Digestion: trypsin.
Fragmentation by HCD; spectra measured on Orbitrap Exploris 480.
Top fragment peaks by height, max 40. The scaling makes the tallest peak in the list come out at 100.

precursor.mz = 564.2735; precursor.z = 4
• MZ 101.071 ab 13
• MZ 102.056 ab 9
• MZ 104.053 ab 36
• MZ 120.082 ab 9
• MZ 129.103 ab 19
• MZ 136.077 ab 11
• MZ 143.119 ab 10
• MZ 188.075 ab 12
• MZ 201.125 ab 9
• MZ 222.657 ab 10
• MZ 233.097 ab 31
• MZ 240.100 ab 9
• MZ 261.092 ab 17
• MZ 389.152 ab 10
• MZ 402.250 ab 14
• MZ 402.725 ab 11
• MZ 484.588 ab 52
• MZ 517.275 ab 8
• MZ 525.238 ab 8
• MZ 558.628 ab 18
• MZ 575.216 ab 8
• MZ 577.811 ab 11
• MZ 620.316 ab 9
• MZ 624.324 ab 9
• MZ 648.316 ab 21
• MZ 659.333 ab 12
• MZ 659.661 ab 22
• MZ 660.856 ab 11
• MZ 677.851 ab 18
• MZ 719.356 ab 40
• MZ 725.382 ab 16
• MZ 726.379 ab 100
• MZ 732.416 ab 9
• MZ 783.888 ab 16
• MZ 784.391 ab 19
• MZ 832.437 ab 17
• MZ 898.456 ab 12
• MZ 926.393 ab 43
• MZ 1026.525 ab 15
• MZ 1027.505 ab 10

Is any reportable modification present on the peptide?
Nope.

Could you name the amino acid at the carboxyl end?
R (arginine).

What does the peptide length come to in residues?
20 amino acid residues.

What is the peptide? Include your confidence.
MEQADLDPAEKGHIAMDNIR (secure)

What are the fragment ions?
402.250: y3; 517.275: y4; 648.316: y5; 719.356: y6; 832.437: y7; 1026.525: y9; 577.811: y10++; 677.851: y12++; 726.379: y13++; 484.588: y13+++; 783.888: y14++; 261.092: b2; 389.152: b3; 575.216: b5; 233.097: a2; 620.316: int(PAEKGH); 101.071: imm. Q; 102.056: imm. E; 104.053: imm. M; 784.391: y14++ 13C

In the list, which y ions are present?
y3, y4, y5, y6, y7, y9, y10, y12, y13 and y14.